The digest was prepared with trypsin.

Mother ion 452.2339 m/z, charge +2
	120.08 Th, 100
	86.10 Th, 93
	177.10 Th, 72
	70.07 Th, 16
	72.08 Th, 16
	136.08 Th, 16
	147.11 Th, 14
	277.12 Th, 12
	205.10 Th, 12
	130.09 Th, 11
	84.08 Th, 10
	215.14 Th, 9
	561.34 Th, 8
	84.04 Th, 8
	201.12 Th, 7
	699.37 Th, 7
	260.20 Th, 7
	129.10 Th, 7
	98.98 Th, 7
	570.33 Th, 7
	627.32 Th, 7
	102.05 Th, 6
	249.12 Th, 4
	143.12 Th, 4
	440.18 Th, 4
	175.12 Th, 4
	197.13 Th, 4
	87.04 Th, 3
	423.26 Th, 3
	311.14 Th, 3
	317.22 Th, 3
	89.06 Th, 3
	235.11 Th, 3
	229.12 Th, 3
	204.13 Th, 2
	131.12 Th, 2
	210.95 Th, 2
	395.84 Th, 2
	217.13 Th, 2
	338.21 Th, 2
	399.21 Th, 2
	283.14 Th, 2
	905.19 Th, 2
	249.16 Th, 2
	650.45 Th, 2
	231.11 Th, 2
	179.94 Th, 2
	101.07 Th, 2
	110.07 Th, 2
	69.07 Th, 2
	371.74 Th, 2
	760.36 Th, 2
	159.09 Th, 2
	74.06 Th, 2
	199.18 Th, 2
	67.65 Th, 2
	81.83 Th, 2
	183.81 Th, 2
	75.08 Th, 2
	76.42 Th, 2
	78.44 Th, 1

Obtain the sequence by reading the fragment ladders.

Neutral precursor mass: 902.453 Da, from m/z 452.2339 at charge 2+.

y series, reading in from the C-terminus, initial value water plus a proton (19.018):
y1 147.11: +128.09 = K
y2 260.20: +113.09 = L/I
y3 423.26: +163.06 = Y
y4 570.33: +147.07 = F
y5 699.37: +129.04 = E
From the final y ion to the full peptide (MH+): 204.09 = a gap that may be F + G (this step gives no order)

Reading, N- to C-terminus: [gap 204.09]EFYLK (unresolved stretches are given as masses). Any L could be I.

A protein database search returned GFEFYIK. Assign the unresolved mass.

GF weighs 204.090, for the gap of 204.09.
Whole peptide: calculated 902.454 Da, measured 902.453.

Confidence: 98%
Matched peaks: 120.08 -> imm F | 86.10 -> imm L/I | 177.10 -> a2 | 136.08 -> imm Y | 147.11 -> y1 | 277.12 -> internal FE | 205.10 -> b2 | 130.09 -> y1-NH3 | 84.08 -> imm K-NH3 | 84.04 -> imm E-H2O | 699.37 -> y5 | 260.20 -> y2 | 129.10 -> y1-H2O | 570.33 -> y4 | 102.05 -> imm E | 249.12 -> internal FE-CO | 440.18 -> internal EFY | 423.26 -> y3 | 311.14 -> internal FY | 283.14 -> internal FY-CO